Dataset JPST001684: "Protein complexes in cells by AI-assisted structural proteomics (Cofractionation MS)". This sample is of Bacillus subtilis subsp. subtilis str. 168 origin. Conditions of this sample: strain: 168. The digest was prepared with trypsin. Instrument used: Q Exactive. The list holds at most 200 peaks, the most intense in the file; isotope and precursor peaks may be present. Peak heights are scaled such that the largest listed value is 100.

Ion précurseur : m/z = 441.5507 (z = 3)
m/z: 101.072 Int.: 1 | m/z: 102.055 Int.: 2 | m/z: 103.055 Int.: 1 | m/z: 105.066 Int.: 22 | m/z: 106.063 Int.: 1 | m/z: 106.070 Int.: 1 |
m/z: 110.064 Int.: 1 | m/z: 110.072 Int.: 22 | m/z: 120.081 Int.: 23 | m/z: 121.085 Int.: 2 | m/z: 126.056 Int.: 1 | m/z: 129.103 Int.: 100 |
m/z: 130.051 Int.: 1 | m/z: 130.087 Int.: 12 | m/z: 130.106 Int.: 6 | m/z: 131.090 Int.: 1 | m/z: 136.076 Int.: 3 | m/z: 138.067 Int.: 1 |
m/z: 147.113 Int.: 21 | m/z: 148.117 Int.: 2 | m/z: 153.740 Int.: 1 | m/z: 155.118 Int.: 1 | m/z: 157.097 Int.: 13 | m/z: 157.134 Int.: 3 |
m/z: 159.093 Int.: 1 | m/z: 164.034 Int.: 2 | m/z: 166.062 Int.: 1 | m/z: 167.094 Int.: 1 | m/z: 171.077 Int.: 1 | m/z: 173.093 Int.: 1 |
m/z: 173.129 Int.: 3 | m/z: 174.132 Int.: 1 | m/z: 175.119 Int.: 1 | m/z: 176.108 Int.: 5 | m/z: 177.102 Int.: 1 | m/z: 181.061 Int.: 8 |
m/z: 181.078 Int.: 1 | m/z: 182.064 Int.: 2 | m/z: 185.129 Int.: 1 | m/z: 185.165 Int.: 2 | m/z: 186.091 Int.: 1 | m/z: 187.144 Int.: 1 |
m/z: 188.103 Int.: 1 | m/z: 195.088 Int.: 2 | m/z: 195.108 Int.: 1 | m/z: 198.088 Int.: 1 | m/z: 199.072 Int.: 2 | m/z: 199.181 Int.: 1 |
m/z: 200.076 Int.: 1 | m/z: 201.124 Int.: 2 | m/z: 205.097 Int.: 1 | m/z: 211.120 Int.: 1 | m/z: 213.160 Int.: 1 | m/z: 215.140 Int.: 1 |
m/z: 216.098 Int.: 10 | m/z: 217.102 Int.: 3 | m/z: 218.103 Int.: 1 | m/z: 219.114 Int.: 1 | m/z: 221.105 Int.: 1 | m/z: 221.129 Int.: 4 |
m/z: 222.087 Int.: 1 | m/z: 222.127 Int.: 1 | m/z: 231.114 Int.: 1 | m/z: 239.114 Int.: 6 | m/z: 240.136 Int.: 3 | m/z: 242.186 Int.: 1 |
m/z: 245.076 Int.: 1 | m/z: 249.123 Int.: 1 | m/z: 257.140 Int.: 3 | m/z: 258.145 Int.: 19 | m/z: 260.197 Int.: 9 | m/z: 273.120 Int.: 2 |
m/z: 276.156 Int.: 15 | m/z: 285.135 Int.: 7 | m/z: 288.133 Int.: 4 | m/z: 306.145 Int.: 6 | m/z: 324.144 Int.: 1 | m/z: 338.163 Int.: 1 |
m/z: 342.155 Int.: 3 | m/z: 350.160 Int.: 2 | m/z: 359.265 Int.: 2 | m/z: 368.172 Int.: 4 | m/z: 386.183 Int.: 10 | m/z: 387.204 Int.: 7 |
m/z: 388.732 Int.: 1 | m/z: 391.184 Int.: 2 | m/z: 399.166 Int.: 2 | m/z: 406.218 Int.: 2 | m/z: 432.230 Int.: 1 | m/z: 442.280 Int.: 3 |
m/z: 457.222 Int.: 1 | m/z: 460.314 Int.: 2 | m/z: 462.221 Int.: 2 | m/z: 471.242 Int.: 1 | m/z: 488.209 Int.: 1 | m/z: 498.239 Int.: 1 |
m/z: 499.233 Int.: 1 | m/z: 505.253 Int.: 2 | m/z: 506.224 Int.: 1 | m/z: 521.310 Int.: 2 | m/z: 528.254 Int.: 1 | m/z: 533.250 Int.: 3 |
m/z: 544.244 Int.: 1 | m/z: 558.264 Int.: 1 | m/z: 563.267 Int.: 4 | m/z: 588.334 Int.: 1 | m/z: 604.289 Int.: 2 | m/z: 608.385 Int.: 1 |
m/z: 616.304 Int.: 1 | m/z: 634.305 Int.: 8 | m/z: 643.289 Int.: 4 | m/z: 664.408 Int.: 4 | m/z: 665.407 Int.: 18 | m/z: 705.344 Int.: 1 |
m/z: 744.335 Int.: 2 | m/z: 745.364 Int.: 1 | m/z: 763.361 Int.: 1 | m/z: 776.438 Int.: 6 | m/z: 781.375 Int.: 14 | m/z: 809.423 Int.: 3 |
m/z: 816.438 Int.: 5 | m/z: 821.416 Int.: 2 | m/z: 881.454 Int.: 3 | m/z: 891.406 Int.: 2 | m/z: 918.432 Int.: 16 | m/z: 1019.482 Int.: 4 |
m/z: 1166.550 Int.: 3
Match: GVFTHFATADEK
Confidence: 99%
PTMs: none | Molecular formula: C60H87N15O19 | Monoisotopic mass: 1321.6303 Da | Precursor mass error: +0.0 ppm | Matched intensity: 63% | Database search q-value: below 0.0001 | Source protein: Alanine racemase 1 (alr1, P10725) | Precursor neutral mass: 1321.630 Da
Fragment matches: 147.113: y1, 276.156: y2, 391.184: y3, 462.221: y4, 563.267: y5, 634.305: y6, 781.375: y7, 918.432: y8, 1019.482: y9, 1166.550: y10, 157.097: b2, 130.087: y1-NH3, 258.145: y2-H2O, 763.361: y7-H2O, 387.204: b4-H2O, 129.103: a2, 173.093: internal AT, 211.120: internal TH-CO, 219.114: internal FA, 221.105: internal TH-H2O, 221.129: internal FT-CO, 231.114: internal FT-H2O, 239.114: internal TH, 245.076: internal DE, 249.123: internal FT, 257.140: internal HF-CO, 285.135: internal HF, 368.172: internal FTH-H2O, 386.183: internal FTH, 457.222: internal THFA, 533.250: internal FTHF, 102.055: imm(E), 110.072: imm(H), 120.081: imm(F), 121.085: imm(F) 13C, 130.106: a2 13C, 131.090: y1-NH3 13C, 148.117: y1 13C